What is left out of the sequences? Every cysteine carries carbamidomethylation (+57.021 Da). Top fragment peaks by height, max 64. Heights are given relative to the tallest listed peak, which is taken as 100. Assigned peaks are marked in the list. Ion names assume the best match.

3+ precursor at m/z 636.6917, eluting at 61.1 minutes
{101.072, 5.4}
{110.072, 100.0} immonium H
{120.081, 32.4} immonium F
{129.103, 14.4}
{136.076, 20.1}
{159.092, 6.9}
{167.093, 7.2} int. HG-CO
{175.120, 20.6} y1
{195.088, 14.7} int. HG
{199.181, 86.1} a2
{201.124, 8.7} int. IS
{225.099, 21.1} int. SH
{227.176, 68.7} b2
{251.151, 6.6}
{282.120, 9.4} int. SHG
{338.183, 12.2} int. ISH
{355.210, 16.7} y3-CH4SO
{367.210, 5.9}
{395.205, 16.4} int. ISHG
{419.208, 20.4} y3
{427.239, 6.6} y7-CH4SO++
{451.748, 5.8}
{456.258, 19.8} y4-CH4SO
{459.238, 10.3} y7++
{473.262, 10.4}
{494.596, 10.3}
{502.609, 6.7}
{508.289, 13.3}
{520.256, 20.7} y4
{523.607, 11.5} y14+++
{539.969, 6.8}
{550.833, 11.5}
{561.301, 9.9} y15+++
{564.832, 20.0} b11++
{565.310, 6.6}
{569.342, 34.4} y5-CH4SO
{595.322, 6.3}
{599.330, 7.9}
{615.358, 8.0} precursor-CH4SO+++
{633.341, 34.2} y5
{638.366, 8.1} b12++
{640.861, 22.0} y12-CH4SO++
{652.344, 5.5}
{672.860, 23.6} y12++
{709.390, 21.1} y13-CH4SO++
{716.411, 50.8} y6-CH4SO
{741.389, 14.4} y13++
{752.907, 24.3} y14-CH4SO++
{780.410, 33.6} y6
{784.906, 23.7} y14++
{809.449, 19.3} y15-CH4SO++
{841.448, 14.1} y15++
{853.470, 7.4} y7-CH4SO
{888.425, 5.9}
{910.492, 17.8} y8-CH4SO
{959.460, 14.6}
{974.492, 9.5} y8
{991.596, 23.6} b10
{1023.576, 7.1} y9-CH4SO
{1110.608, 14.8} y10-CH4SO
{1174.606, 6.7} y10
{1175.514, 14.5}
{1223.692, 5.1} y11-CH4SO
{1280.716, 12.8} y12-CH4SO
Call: LLISHGLSLGHFLTPM(ox)R (99%)
Precursor error: +4.3 ppm | Share of listed intensity explained: 84% | Protein's organism: Homo sapiens | Neutral mass: 1907.053 Da

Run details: Sample species: Homo sapiens. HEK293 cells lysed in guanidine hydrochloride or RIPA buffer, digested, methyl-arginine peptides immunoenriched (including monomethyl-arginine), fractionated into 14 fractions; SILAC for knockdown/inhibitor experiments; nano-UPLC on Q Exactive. Recorded for this sample: strain: HEK293; material: cells; fraction: 14. The protease used was trypsin. Fragmentation was carried out by HCD.